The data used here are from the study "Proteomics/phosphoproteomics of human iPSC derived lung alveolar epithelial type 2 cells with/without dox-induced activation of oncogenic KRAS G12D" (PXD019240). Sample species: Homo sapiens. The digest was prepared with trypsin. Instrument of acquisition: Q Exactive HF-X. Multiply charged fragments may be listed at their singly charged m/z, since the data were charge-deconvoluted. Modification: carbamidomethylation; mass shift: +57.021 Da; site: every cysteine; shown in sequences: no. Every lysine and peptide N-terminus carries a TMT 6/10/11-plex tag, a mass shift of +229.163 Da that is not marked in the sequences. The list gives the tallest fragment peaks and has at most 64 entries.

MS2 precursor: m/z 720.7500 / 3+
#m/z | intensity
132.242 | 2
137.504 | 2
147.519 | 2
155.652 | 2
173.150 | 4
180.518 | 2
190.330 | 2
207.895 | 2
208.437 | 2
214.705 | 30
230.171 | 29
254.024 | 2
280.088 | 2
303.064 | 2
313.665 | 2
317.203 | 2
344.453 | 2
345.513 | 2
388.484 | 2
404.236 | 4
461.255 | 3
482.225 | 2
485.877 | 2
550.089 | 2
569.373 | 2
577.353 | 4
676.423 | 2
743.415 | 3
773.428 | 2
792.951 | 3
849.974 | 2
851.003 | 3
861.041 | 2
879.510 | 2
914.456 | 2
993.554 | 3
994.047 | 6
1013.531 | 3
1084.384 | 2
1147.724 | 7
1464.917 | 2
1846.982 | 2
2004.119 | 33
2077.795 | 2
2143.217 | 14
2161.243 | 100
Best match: SSGPGGQNVNKVNSK (confidence 0.90)
Modified residues: only the fixed ones
Molecular formula: C83[13C]12H161N24[15N]3O29
Explained intensity: 19%
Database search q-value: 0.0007
Source protein: Large ribosomal subunit protein mL62 (MRPL58, Q14197)
Protein's organism: Homo sapiens
Precursor neutral mass: 2159.228 Da
Order not fixed by the main ion series: P4-N8, N10-K11, N13-K15
Fragment assignments: 577.353 is y3 +NSK, 676.423 is y4 +V, 1147.724 is y6 +NK, 317.203 is b1 +S, 404.236 is b2 +S, 461.255 is b3 +G, 914.456 is b8, 1013.531 is b9 +V, 230.171 is tag ion